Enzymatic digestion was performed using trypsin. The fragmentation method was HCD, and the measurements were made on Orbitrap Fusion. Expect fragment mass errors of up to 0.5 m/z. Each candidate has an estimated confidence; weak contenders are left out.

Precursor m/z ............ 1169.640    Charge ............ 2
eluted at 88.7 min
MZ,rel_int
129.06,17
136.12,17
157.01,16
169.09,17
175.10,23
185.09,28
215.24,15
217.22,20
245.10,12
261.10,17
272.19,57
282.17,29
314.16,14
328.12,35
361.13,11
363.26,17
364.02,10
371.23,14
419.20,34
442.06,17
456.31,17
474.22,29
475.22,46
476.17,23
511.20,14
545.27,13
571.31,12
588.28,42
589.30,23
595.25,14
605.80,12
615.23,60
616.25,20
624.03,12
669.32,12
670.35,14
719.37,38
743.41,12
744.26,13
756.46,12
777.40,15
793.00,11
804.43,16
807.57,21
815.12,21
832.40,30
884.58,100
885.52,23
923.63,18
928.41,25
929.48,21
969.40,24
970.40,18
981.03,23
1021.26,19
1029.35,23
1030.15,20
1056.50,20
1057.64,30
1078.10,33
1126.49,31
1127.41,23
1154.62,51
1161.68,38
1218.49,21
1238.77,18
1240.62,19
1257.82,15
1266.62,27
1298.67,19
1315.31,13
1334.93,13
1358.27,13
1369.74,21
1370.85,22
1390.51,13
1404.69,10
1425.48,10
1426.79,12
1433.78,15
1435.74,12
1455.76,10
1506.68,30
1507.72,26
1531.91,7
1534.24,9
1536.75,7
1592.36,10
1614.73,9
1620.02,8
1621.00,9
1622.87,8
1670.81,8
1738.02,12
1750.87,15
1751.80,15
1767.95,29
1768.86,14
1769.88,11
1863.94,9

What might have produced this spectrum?
[Gln->pyro-Glu]-QLLHLMIHSLYSNKEIFLR
Probability correct: 99%

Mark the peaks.
- 136.12: imm Y
- 157.01: y1-H2O
- 175.10: y1
- 475.22: b4
- 571.31: b5-NH3
- 588.28: b5
- 719.37: b6
- 804.43: a7
- 832.40: b7
- 969.40: b8
- 970.40: b8 iso1
- 1056.50: b9
- 1057.64: y17++
- 1369.74: y11
- 1370.85: y11 iso1
- 1506.68: y12
- 1507.72: y12 iso1
- 1750.87: y14
- 1751.80: y14 iso1
- 1863.94: y15